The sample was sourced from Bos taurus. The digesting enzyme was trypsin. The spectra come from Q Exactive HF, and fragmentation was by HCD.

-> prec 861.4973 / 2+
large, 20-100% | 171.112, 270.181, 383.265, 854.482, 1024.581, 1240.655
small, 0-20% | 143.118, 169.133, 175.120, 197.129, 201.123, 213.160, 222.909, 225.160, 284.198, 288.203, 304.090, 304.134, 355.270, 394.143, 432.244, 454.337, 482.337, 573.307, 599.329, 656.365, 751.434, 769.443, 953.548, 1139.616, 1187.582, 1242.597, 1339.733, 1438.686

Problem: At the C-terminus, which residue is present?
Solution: Arginine, R.

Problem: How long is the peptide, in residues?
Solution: Peptide length = 18 residues.

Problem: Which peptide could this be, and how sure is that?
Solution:
#1 GLVLVTDAVPALGLGNGR: confident

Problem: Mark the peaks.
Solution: y1 (175.120), y6 (573.307), y9 (854.482), y10 (953.548), y11 (1024.581), y12 (1139.616), y13 (1240.655), y14 (1339.733), b2 (171.112), b3 (270.181), b4 (383.265), b5 (482.337), b8 (769.443), b8-18 (751.434), a2 (143.118), a4 (355.270), a5 (454.337), int VP-28 (169.133), int VP (197.129), int VT (201.123), int LV (213.160), int LGL (284.198)

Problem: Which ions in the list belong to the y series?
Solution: y1, y6, y9, y10, y11, y12, y13 and y14.

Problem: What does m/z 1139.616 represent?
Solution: m/z 1139.616 is labelled y12, which refers to the last 12 residues (DAVPALGLGNGR), charge 1+.

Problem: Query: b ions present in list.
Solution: b2, b3, b4, b5 and b8.

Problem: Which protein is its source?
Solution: N-acetylglucosamine-6-phosphate deacetylase (AMDHD2, A7MBC0), residues 288 to 305.